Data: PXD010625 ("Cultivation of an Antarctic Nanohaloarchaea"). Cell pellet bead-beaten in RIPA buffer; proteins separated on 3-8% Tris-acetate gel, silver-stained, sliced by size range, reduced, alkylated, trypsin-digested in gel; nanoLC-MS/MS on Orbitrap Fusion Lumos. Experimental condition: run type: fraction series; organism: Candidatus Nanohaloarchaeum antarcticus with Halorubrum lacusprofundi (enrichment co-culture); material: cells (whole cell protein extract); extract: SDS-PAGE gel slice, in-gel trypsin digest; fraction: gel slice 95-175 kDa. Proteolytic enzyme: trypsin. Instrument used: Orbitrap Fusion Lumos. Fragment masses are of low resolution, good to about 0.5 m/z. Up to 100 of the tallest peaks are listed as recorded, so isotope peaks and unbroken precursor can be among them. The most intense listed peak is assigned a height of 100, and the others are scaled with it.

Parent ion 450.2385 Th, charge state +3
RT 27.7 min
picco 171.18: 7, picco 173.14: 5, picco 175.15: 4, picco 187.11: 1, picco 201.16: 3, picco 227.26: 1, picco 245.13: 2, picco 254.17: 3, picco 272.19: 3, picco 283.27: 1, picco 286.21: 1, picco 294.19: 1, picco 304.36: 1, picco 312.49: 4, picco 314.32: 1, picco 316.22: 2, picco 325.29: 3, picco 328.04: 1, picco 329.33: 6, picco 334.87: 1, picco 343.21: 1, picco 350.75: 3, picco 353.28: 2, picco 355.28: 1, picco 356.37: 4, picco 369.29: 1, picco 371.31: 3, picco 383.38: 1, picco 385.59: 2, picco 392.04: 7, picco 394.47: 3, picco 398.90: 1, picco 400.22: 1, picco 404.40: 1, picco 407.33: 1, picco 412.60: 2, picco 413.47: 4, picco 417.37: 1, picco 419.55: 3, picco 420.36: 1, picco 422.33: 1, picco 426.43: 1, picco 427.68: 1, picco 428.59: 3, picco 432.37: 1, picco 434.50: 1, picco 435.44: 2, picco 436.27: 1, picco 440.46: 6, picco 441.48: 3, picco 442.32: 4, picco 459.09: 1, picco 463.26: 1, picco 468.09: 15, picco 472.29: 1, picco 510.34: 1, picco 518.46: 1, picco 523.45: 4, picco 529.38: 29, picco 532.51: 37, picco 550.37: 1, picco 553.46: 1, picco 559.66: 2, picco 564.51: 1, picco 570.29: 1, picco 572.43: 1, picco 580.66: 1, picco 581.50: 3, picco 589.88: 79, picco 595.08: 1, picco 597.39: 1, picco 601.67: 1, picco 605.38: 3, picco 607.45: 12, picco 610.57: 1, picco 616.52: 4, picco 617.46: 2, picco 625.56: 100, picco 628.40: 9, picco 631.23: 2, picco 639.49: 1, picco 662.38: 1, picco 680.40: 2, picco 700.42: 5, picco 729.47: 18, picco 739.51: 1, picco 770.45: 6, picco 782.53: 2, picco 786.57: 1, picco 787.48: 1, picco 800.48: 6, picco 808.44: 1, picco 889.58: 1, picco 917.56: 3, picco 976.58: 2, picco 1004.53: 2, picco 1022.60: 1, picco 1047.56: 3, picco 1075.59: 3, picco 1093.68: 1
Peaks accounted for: b2 (171.18) | y1 (175.15) | y3 (371.31) | y6 2+ (394.47) | y7 2+ (468.09) | b9-H2O 2+ (529.38) | y8 2+ (532.51) | y9 2+ (589.88) | y5-NH3 (607.45) | y10 2+ (625.56) | b9 (1075.59)
Suggested sequence: VADEFYPRPVR (confidence 99%)
Calculated mass: 1347.6935 Da
Error: +0.1 ppm
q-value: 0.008